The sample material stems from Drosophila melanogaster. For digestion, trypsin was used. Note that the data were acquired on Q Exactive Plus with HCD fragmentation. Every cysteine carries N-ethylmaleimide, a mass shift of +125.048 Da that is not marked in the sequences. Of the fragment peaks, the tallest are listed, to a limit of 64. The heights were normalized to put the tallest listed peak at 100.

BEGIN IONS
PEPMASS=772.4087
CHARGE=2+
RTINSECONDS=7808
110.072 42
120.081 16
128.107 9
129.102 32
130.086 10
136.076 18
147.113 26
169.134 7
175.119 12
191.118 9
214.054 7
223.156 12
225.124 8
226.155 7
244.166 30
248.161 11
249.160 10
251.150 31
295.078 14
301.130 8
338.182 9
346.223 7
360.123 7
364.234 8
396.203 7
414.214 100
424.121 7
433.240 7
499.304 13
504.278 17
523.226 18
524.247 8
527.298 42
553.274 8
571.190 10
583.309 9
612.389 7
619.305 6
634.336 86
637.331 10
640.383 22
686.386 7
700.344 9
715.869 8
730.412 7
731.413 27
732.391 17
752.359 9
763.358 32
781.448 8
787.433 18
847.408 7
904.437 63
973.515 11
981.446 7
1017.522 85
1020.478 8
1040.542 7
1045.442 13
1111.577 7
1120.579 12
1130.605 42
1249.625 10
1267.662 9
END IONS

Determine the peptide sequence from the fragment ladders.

A precursor at m/z 772.4087 with charge 2+ means a neutral mass of 1542.803 Da.

Series: y; read from: C-terminus; start: water plus a proton (19.018):
y1 147.113: +128.095 = K
y2 248.161: +101.048 = T
y4 433.240: +185.079 = a gap that could be A + N, or G + Q
y5 504.278: +71.038 = A
y6 619.305: +115.027 = D
y7 732.391: +113.086 = L/I
y8 847.408: +115.017 = D
y9 904.437: +57.029 = G
y10 1017.522: +113.085 = L/I
y11 1130.605: +113.083 = L/I
y12 1267.662: +137.057 = H
From the final y ion to the full peptide (MH+): 276.15 = a gap that could be L/I + Y

b series, N-terminal residue first, counted from a proton (1.007):
b(n) 414.214: +413.207 = a stretch of undetermined residues
b(n) 527.298: +113.084 = L/I
b(n) 640.383: +113.085 = L/I
b(n) 1040.542: +400.159 = a stretch of undetermined residues
b(n) 1111.577: +71.035 = A

Sequence with mass gaps: <gap 276.15>HLLGDLDA<gap 185.079>TK. Leu and Ile weigh the same, so both are written L.

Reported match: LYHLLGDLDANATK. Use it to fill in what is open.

276.15 Da is LY, whose residues add up to 276.147.
185.079 Da is NA, whose residues add up to 185.080.
Total: 1542.804 Da calculated, 1542.803 Da from the precursor.

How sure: 99%
Marked peaks:
110.072: Imm-H
129.102: y1-H2O
130.086: y1-NH3
136.076: Imm-Y
147.113: y1
223.156: HL-CO internal
248.161: y2
249.160: a2
251.150: HL internal
301.130: YH internal
364.234: HLL internal
396.203: b3-H2O
414.214: b3
433.240: y4
499.304: a4
504.278: y5
527.298: b4
612.389: a5
619.305: y6
634.336: y12^2
640.383: b5
715.869: y13^2
732.391: y7
847.408: y8
904.437: y9
1017.522: y10
1040.542: b9
1111.577: b10
1130.605: y11
1267.662: y12